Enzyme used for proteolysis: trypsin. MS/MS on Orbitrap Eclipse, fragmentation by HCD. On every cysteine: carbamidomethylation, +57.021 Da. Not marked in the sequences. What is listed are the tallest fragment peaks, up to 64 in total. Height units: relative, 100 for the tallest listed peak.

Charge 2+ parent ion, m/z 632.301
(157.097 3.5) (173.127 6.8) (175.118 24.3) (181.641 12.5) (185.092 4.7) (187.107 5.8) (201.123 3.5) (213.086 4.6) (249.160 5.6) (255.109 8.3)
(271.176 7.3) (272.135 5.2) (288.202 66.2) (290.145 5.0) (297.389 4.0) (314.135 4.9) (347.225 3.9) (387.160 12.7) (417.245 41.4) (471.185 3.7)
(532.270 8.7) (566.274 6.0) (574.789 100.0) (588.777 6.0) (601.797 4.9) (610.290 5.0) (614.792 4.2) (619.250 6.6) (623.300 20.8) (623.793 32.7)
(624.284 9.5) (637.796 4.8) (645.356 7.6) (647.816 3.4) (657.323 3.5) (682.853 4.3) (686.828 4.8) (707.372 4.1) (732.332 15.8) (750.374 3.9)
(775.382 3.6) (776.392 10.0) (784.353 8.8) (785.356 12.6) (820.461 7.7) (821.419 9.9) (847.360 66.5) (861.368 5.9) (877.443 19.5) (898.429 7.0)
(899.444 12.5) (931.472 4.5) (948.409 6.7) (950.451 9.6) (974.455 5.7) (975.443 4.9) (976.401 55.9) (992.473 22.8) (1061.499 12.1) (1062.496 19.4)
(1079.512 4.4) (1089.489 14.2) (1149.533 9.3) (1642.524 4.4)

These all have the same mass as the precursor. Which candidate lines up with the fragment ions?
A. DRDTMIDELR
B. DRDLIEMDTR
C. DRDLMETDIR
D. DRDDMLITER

Choose A, DRDTMIDELR. b and y ions matched in the spectrum: 16 for A, 7 for B, 10 for C and 7 for D.

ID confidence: 99%
Marked peaks:
175.118  y1
288.202  y2
417.245  y3
532.270  y4
645.356  y5
776.392  y6
877.443  y7
992.473  y8
574.789  y9^2
272.135  b2
387.160  b3
619.250  b5
732.332  b6
847.360  b7
976.401  b8
1089.489  b9
271.176  y2-NH3
974.455  y8-H2O
975.443  y8-NH3
566.274  y9-NH3^2
255.109  b2-NH3
471.185  b4-NH3
948.409  a8
623.300  precursor-H2O^2
623.793  precursor-NH3^2